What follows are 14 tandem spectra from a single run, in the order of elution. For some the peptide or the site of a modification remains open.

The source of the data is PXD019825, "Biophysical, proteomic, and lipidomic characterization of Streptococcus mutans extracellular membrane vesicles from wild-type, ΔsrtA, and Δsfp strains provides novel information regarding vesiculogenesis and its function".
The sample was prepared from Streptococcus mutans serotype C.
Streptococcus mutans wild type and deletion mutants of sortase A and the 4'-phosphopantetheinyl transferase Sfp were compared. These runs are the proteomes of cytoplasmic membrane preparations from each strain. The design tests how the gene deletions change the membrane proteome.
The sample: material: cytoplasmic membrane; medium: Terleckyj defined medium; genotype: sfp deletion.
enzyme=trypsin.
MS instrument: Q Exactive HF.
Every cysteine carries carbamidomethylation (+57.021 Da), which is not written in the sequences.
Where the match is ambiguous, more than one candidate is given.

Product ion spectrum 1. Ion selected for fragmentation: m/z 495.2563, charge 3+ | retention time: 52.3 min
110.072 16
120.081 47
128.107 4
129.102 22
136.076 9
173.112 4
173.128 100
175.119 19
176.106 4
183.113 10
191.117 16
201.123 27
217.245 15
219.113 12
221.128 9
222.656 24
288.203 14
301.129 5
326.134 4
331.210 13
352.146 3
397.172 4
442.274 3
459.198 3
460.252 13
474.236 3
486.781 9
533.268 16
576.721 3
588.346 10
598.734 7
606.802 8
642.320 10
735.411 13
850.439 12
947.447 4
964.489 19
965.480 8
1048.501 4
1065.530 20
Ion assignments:
y1 +R: 175.119
y3 +GV: 331.210
y4 +E: 460.252
y5 +K: 588.346
y6 +F: 735.411
y7 +D: 850.439
y8 +N: 964.489
y9 +T: 1065.530
y9^2+: 533.268
y10^2+ +F: 606.802
y11^2+ +A: 642.320
b2 +SL: 201.123
y8-NH3: 947.447
y8-NH3^2+: 474.236
y9-NH3: 1048.501
b2-H2O: 183.113
a2: 173.128
int(AF-CO): 191.117
int(AF): 219.113
imm F: 120.081
Possible identities:
#1 SLAFTNDFKEGVR	99%

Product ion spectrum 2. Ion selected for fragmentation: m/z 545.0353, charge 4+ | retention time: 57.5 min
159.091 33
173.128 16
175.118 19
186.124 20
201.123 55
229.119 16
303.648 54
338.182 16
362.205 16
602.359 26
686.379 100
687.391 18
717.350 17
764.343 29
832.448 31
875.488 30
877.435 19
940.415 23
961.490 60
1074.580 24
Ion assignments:
y6: 602.359
y8 +TE: 832.448
y9 +E: 961.490
y10 +L: 1074.580
b7: 717.350
a3: 186.124
imm W: 159.091
Possible identities:
#1 AAAIDKM[+15.9949]VTWLETEGVGNKK	90%

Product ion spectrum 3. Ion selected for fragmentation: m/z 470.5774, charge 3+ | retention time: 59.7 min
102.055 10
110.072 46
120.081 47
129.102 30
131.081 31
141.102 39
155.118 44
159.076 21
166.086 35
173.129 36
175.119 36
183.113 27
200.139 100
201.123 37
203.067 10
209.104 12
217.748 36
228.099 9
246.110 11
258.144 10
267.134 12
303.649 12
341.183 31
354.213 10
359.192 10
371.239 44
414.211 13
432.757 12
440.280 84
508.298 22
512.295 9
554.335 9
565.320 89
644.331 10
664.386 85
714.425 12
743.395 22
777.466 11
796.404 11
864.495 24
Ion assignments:
y1 +R: 175.119
y7: 864.495
y7^2+: 432.757
b2 +AS: 159.076
b3 +S: 246.110
b3-H2O: 228.099
a2: 131.081
imm H: 110.072
Possible identities:
#1 ASSYHYKDLIGR	90%
Probable second peptide in the scan: AKDIDTVISASIVGHPVR, 4+, precursor 470.27. Ions: b2 200.139, y3 371.239, y4 508.298, y5 565.320, y6 664.386, b7 743.395

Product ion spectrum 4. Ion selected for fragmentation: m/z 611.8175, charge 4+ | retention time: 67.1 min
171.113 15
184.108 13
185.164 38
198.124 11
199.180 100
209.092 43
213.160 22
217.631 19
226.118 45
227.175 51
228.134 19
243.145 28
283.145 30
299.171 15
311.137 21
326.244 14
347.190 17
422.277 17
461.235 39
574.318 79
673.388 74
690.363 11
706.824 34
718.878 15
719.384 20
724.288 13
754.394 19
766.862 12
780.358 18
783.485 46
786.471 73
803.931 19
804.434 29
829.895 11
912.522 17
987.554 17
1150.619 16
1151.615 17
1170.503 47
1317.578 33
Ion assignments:
y3 +AEK: 347.190
y4 +N: 461.235
y5 +I: 574.318
y6 +V: 673.388
y7 +I: 786.471
b2 +NK: 243.145
b13^2+: 706.824
b14^2+ +F: 780.358
b15^2+ +V: 829.895
b2-NH3: 226.118
int(INA): 299.171
int(IVI): 326.244
Possible identities:
#1 NKPTFTPHTDTGDFVIVINAEK	90%

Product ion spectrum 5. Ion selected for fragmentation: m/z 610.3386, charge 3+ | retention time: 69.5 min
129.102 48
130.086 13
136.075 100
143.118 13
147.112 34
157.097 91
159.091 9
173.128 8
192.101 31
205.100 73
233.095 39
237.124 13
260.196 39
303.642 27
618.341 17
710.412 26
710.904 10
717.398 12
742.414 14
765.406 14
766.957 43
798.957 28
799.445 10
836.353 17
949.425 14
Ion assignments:
y1 +K: 147.112
y2 +I: 260.196
y7: 717.398
y14^2+: 742.414
y15^2+ +I: 798.957
b2 +TM: 233.095
y1-H2O: 129.102
y1-NH3: 130.086
y15-CH4SO^2+: 766.957
a2: 205.100
Possible identities:
#1 TMIAIREPSLGPVM[+15.9949]GIK	90%

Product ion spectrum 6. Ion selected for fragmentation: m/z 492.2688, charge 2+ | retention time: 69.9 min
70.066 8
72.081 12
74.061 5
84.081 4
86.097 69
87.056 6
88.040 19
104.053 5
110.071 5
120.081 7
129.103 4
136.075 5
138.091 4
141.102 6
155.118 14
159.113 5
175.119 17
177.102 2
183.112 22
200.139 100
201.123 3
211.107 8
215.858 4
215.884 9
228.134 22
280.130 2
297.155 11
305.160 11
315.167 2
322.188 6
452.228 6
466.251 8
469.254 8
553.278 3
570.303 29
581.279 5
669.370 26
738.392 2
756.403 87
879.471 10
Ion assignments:
y1 +R: 175.119
y2 +F: 322.188
y3 +F: 469.254
y4 +T: 570.303
y5 +V: 669.370
y6 +S: 756.403
b2 +NL: 228.134
b3 +S: 315.167
y2-NH3: 305.160
y3-NH3: 452.228
y4-NH3: 553.278
y6-H2O: 738.392
b2-NH3: 211.107
b3-H2O: 297.155
a1: 87.056
a2: 200.139
int(LS-H2O): 183.112
int(LS): 201.123
imm V: 72.081
imm T: 74.061
imm L/I: 86.097
imm F: 120.081
Possible identities:
#1 NLSVTFFR	99%

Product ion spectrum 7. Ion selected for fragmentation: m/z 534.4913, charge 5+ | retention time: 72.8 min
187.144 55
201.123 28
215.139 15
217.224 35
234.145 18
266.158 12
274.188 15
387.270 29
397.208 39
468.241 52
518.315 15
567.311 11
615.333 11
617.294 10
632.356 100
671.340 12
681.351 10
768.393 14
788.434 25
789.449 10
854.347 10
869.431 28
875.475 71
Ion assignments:
y2 +SK: 234.145
y3 +Y: 397.208
y4 +A: 468.241
y5 +V: 567.311
y6 +N: 681.351
y7 +S: 768.393
y8 +T: 869.431
b2 +HK: 266.158
b12-H2O^2+: 671.340
Possible identities:
#1 HKLYKDSEATVSLLTITSNVAYSK	90%

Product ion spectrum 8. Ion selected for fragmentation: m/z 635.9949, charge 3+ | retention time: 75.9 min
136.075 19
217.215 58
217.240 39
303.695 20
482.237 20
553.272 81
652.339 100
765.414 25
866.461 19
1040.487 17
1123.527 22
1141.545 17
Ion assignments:
y4: 482.237
y5 +A: 553.272
y6 +V: 652.339
y7 +I: 765.414
y8 +T: 866.461
b10: 1040.487
b11 +T: 1141.545
b11-H2O: 1123.527
imm Y: 136.075
Possible identities:
#1 KYGASGLSFETIVASGYR	90%

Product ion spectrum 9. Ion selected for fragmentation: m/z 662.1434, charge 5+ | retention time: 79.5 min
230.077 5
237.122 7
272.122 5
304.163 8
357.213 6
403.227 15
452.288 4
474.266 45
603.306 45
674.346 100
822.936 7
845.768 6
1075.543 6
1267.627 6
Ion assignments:
y2 +ER: 304.163
y3 +V: 403.227
y4 +A: 474.266
y5 +E: 603.306
y6 +A: 674.346
b3 +IDK: 357.213
b23^2+: 1267.627
y20-H2O^2+: 1075.543
b4-H2O: 452.288
int(DN): 230.077
int(AEA): 272.122
Possible identities:
#1 IDKLQAQIDNHTEGQKVTATINDVAEAVER	60%

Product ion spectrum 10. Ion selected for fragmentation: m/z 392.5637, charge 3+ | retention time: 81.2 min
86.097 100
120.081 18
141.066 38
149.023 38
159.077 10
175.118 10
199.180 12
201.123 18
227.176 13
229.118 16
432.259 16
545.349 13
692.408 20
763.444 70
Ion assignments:
y1 +R: 175.118
y3 +KE: 432.259
y4 +L: 545.349
y5 +F: 692.408
y6 +A: 763.444
a2: 159.077
int(LL-CO): 199.180
int(DL-CO): 201.123
int(LL): 227.176
int(DL): 229.118
imm L/I: 86.097
imm F: 120.081
Possible identities:
#1 ADLLAFLKER	99%

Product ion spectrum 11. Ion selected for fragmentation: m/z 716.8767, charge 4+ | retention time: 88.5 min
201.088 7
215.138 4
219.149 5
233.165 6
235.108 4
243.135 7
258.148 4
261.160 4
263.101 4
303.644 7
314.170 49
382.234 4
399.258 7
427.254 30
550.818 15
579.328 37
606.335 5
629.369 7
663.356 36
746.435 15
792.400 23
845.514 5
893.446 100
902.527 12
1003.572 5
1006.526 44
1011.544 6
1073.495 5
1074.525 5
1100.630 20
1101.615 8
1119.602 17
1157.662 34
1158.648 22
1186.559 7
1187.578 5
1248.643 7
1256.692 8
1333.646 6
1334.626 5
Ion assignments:
y7: 746.435
y8 +V: 845.514
y9 +G: 902.527
y10 +T: 1003.572
y11 +P: 1100.630
y11^2+: 550.818
y12 +G: 1157.662
y12^2+: 579.328
int(ELA): 314.170
Possible identities:
#1 AGFDEGNRPIGSFLFVGPTGVGKTELAK	60%

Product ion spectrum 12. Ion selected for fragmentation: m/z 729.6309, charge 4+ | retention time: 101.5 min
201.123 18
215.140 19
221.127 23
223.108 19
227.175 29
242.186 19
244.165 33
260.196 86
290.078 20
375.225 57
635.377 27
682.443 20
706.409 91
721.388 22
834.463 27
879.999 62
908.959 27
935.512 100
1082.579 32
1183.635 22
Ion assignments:
y2 +LK: 260.196
y3 +D: 375.225
y5 +FI: 635.377
y6 +A: 706.409
y7 +Q: 834.463
y8 +T: 935.512
y9 +F: 1082.579
y10 +T: 1183.635
b2 +IL: 227.175
b6: 682.443
y2-H2O: 242.186
b16-NH3^2+: 908.959
Possible identities:
#1 ILKDIVKDNDASQYETFTQAFIDLK	90%

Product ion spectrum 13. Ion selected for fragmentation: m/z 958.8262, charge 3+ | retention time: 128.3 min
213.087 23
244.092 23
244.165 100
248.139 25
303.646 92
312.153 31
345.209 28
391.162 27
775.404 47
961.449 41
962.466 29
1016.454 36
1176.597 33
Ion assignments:
y2 +PK: 244.165
y3 +T: 345.209
y7: 775.404
y9 +GE: 961.449
b3 +QFD: 391.162
b9-H2O: 1016.454
a2: 248.139
int(PD): 213.087
int(DQ): 244.092
int(PDV): 312.153
Possible identities:
#1 QFDQSISDIPDVLKLTLGEPDFATPK	60%

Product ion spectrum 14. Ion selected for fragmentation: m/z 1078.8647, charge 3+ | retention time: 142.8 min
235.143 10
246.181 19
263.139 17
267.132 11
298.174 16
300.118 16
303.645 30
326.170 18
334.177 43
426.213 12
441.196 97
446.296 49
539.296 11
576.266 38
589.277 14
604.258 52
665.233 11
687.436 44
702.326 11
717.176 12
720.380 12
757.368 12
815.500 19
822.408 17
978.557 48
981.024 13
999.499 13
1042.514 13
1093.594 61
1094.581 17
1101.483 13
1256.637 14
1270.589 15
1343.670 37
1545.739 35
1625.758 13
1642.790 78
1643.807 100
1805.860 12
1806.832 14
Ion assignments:
y2 +VK: 246.181
y4 +SL: 446.296
y7 +GAL: 687.436
y8 +Q: 815.500
y9 +Y: 978.557
y10 +D: 1093.594
y11 +Y: 1256.637
y12 +S: 1343.670
y14 +SD: 1545.739
y15 +P: 1642.790
y16 +Y: 1805.860
b2 +VY: 263.139
b3 +A: 334.177
y15-NH3: 1625.758
a2: 235.143
int(PSD): 300.118
int(LPD): 326.170
int(PDID): 441.196
int(PDIDY): 604.258
y15 isotope: 1643.807
Possible identities:
#1 VYAVSWIGLPDIDYPSDSYDYQGALSLVK	90%